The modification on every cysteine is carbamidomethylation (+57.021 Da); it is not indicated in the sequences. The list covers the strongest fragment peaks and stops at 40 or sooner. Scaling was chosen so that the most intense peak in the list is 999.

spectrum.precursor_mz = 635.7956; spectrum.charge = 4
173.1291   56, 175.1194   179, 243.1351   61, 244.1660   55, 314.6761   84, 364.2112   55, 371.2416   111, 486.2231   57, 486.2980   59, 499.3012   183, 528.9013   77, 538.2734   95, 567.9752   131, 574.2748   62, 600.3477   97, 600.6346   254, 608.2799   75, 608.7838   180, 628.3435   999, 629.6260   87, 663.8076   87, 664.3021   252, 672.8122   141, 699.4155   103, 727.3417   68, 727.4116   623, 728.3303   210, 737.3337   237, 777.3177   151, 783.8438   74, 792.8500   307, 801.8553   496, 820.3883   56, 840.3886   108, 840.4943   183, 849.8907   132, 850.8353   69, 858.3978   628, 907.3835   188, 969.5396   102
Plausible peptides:
1) RTIQEVLEEQS[Phospho]EDEDREAKR [99%]
Mods: phosphorylation on S11 | Elemental formula: C99H167N32O44P | Calculated monoisotopic mass: 2539.1552 Da | Precursor mass error: -0.7 ppm | Bond coverage: 8 of 19
Matched peaks:
173.1291   56 (?), 175.1194   179 (y1), 243.1351   61 (int. LE), 244.1660   55 (?), 314.6761   84 (b5 2+), 364.2112   55 (b6 2+), 371.2416   111 (b3), 486.2231   57 (?), 486.2980   59 (?), 499.3012   183 (b4), 528.9013   77 (?), 538.2734   95 (?), 567.9752   131 (?), 574.2748   62 (y9 2+), 600.3477   97 (a5), 600.6346   254 (?), 608.2799   75 (?), 608.7838   180 (y10-H3PO4 2+), 628.3435   999 (b5), 629.6260   87 (?), 663.8076   87 (?), 664.3021   252 (?), 672.8122   141 (y11-H3PO4 2+), 699.4155   103 (a6), 727.3417   68 (?), 727.4116   623 (b6), 728.3303   210 (?), 737.3337   237 (y12-H3PO4 2+), 777.3177   151 (y12-H2O 2+), 783.8438   74 (?), 792.8500   307 (?), 801.8553   496 (y13-H3PO4 2+), 820.3883   56 (?), 840.3886   108 (?), 840.4943   183 (b7), 849.8907   132 (?), 850.8353   69 (y13 2+), 858.3978   628 (y14-H3PO4 2+), 907.3835   188 (y14 2+), 969.5396   102 (b8)

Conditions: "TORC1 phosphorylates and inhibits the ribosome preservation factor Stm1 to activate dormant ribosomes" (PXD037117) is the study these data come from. Organisms in this study: Saccharomyces cerevisiae and Homo sapiens. Experimental condition: extract: phosphopeptides (Fe(III)-IMAC enrichment). Note that the instrument was Orbitrap Fusion Lumos.